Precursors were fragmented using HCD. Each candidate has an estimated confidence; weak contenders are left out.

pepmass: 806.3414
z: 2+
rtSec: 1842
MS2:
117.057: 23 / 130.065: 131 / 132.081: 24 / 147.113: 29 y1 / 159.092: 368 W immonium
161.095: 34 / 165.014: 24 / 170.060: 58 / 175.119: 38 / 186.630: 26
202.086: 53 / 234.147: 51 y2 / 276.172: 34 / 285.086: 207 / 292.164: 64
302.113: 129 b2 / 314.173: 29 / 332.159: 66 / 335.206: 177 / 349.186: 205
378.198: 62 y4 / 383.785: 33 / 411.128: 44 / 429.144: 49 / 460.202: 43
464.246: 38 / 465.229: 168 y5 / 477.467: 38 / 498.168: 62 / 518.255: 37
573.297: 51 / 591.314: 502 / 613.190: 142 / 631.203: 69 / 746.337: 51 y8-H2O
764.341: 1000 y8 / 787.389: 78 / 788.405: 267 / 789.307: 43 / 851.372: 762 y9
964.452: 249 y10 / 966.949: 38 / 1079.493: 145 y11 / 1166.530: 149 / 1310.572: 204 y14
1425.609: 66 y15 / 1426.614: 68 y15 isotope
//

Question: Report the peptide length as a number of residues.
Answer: The peptide is 16 residues long.

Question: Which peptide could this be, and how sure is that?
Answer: WDGSSDLSPSDSGSSK (very strong)